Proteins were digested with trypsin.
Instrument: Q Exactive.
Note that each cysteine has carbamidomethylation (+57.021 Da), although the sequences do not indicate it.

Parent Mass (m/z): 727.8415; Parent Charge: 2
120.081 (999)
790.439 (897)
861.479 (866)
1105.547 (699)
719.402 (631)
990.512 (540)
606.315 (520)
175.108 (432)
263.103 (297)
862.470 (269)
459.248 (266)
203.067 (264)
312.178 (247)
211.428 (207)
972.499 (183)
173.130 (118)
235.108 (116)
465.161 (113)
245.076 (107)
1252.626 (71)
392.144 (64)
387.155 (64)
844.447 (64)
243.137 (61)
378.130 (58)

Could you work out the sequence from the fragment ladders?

The uncharged mass of the precursor at m/z 727.8415 (2+) is 1453.668 Da.

Series: y; read from: C-terminus; start: water plus a proton (19.018):
y2 312.178: +293.160 = tentatively H + R, order unknown
y3 459.248: +147.070 = F
y4 606.315: +147.067 = F
y5 719.402: +113.087 = L/I
y6 790.439: +71.037 = A
y7 861.479: +71.040 = A
y8 990.512: +129.033 = E
y9 1105.547: +115.035 = D
y10 1252.626: +147.079 = F
The gap from the last y ion to the whole peptide (MH+) is 202.05, which corresponds to tentatively D + S, order unknown

We read the b series from the N-terminus, starting from a proton (1.007):
b2 203.067: +202.060 = tentatively A + M, or D + S, order unknown
b4 465.161: +262.094 = tentatively D + F, or M + M, order unknown

Together the steps give [202.060]FDEAALFF[293.160], with each open stretch written as its mass. L stands for leucine or isoleucine, which have the same mass.

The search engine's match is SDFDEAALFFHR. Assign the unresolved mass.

SD accounts for the 202.060 gap (calc. 202.059).
HR accounts for the 293.160 gap (calc. 293.160).
Peptide mass: 1453.663 Da (calculated).

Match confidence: 0.99
Fragment matches:
m/z 120.081: F immonium
m/z 203.067: b2
m/z 235.108: internal DF-28
m/z 245.076: internal DE
m/z 263.103: internal DF
m/z 312.178: y2
m/z 378.130: internal DFD
m/z 387.155: internal DEAA
m/z 392.144: internal FDE
m/z 459.248: y3
m/z 465.161: b4
m/z 606.315: y4
m/z 719.402: y5
m/z 790.439: y6
m/z 844.447: y7-17
m/z 861.479: y7
m/z 972.499: y8-18
m/z 990.512: y8
m/z 1105.547: y9
m/z 1252.626: y10